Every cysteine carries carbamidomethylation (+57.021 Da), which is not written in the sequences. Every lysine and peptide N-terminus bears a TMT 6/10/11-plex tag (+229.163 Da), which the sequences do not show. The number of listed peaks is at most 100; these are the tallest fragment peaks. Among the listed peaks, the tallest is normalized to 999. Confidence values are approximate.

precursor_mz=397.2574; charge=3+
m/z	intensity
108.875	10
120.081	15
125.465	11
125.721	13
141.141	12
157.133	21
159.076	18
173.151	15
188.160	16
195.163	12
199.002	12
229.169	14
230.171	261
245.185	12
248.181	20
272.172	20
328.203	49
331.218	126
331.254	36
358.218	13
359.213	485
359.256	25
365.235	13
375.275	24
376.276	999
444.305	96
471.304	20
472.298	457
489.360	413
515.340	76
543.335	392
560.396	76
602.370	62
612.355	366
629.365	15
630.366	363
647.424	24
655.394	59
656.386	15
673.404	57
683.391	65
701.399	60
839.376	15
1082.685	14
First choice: ELASALK
How sure: 0.70
Next best: ELASAIK (0.30)
I/L variants: identical fragment masses.
Measured neutral mass: 1188.750 Da
Fragment annotation (first sequence): y(1) (376.276), b(1) (359.213), b(2) (472.298), y(2) (489.360), b(3) (543.335), b(4)-H2O (612.355), b(4) (630.366), tag ion (230.171), a(1) (331.218), a(2) (444.305), a(3) (515.340), y(3) (560.396), b(5)-H2O (683.391), a(4) (602.370), b(5) (701.399), a(5) (673.404), y(4) (647.424), int. AS (159.076), y(2)(2+) (245.185)

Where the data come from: The sample material stems from Homo sapiens. The sample: run type: fraction series; material: synovial tissue; mixed groups: rheumatoid arthritis pools and osteoarthritis pools; extract: high pH reversed-phase peptide fraction. Proteolysis was carried out with trypsin. Note that the data were acquired on Q Exactive with HCD fragmentation.